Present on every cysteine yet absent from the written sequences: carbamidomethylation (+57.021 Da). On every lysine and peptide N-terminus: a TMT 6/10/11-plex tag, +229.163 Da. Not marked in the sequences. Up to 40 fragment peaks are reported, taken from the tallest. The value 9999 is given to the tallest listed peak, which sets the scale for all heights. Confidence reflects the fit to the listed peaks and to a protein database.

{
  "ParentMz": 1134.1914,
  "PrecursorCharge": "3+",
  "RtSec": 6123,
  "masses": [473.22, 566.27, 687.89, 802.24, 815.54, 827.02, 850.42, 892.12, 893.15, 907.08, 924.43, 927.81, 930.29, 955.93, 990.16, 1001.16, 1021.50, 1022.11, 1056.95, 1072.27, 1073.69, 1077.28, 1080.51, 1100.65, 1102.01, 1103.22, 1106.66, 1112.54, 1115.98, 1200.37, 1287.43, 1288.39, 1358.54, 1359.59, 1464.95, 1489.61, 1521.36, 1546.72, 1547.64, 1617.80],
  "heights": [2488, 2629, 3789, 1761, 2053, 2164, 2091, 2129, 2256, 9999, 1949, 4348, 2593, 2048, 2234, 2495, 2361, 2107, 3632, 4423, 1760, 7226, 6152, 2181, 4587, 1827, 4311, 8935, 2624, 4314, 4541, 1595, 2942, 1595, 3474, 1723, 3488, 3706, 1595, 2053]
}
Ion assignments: 473.22: y4 or b4^2, 566.27: b6^2, 687.89: b8^2, 802.24: y7, 827.02: b10^2, 892.12: b11^2, 927.81: b12^2, 930.29: y8, 1001.16: y9, 1022.11: b14^2, 1072.27: y10, 1100.65: b16^2, 1200.37: y11 or b18^2, 1287.43: y12, 1288.39: y12 13C, 1358.54: y13, 1359.59: y13 13C, 1464.95: b23^2, 1489.61: y14, 1521.36: b24^2, 1546.72: y15, 1547.64: y15 13C, 1617.80: y16
Shortlist:
- KQDDADQDMM[Oxidation]MAGMASQAAQEAEINAR (prob. 0.55)
- KQDDADQDM[Oxidation]MMAGMASQAAQEAEINAR (prob. 0.35)
- KQDDADQDMMM[Oxidation]AGMASQAAQEAEINAR (prob. 0.10)
Positional isomers that this scan does not fully resolve.
Observed mass: 3399.552 Da

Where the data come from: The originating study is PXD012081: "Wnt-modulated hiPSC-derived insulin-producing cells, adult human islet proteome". Taxon: Homo sapiens. Enzyme used for proteolysis: trypsin. Mass spectrometer Orbitrap Fusion, fragmentation CID. Fragments were measured at unit resolution, so match them within 0.5 m/z.